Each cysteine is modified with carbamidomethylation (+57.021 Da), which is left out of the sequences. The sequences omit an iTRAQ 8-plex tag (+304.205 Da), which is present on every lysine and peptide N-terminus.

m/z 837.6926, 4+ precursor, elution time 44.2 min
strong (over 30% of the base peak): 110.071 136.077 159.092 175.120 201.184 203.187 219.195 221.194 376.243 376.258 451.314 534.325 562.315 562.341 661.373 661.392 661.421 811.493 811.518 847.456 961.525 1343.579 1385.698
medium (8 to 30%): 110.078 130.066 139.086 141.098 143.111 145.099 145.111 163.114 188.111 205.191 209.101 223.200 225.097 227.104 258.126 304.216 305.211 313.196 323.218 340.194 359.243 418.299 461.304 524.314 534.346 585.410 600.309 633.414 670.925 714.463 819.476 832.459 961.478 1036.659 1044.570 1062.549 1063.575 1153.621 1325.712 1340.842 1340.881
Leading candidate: AWVWNTHADFADECPKPELLAIR
Probability correct: 99%
Alternatives: none found
Calculated mass: 3346.7382 Da
Precursor mass error: +0.9 ppm
Bonds covered: 14 of 22
Protein match: RanBD1 domain-containing protein (RANBP1, A0ABI7Z8W5)
Position in protein: 119-141
Protein's organism: Felis catus
Measured neutral mass: 3346.741 Da
Order not shown by the fragments: A8-D9, F10-C14, P15-K16, A21-I22
Peak annotations: y1 +R (175.120) | y3 +AI (359.243) | y5 +LL (585.410) | y6 +E (714.463) | y7 +P (811.493) | y9 +PK (1340.842) | y9++ (670.925) | b1 +A (376.243) | b2 +W (562.315) | b3 +V (661.392) | b4 +W (847.456) | b5 +N (961.525) | b6 +T (1062.549) | b7++ +H (600.309) | b9 +AD (1385.698) | b6-H2O (1044.570) | a2 (534.325) | a3 (633.414) | a4 (819.476) | imm. H (110.071) | imm. W (159.092) | tag ion (305.211)

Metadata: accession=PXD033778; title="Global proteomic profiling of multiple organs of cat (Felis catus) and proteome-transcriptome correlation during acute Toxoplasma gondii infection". Material from Felis catus was analysed. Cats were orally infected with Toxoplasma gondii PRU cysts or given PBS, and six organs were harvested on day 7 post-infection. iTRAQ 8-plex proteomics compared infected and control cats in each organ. Proteins were cut into peptides with trypsin. The instrument was TripleTOF 5600.